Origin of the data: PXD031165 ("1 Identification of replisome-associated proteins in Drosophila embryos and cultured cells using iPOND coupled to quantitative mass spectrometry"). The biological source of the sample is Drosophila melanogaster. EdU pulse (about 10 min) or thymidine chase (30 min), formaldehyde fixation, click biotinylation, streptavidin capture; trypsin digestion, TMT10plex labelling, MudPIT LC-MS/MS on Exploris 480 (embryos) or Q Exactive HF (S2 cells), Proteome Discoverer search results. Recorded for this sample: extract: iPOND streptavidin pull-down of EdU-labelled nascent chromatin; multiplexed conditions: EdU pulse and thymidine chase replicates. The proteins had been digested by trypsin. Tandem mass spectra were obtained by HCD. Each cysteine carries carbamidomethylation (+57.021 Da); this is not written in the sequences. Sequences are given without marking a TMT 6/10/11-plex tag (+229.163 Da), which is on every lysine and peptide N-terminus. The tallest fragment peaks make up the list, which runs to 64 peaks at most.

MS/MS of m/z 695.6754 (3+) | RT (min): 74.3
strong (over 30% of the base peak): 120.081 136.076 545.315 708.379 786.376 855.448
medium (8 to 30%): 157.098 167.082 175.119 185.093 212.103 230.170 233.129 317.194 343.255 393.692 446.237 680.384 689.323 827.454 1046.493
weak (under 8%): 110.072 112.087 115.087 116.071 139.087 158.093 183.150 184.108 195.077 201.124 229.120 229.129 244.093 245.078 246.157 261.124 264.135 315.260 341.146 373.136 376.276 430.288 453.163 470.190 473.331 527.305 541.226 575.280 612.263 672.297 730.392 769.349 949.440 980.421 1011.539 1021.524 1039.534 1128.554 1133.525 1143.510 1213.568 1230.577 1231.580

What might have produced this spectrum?
1. LSDYFPSPYPNEEAAR [0.99]

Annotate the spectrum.
* 175.119 = y1
* 246.157 = y2
* 317.194 = y3
* 446.237 = y4
* 575.280 = y5
* 689.323 = y6
* 786.376 = y7
* 393.692 = y7²⁺
* 949.440 = y8
* 1046.493 = y9
* 1133.525 = y10
* 1230.577 = y11
* 343.255 = b1
* 430.288 = b2
* 545.315 = b3
* 708.379 = b4
* 855.448 = b5
* 1039.534 = b7
* 158.093 = y1-NH3
* 229.129 = y2-NH3
* 672.297 = y6-NH3
* 769.349 = y7-NH3
* 527.305 = b3-H2O
* 1021.524 = b7-H2O
* 315.260 = a1
* 680.384 = a4
* 827.454 = a5
* 1011.539 = a7
* 157.098 = PS-CO internal
* 167.082 = PS-H2O internal
* 184.108 = PN-CO internal
* 185.093 = PS internal
* 212.103 = PN internal
* 233.129 = PY-CO internal
* 244.093 = NE internal
* 261.124 = PY internal
* 341.146 = PNE internal
* 373.136 = NEE internal
* 470.190 = PNEE internal
* 541.226 = PNEEA internal
* 612.263 = PNEEAA internal
* 112.087 = imm R-NH3
* 120.081 = imm F
* 136.076 = imm Y
* 230.170 = tag ion
* 1231.580 = y11 13C

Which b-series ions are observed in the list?
b1, b2, b3, b4, b5 and b7.

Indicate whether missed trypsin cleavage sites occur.
None were missed.

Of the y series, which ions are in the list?
y1, y2, y3, y4, y5, y6, y7, y8, y9, y10 and y11.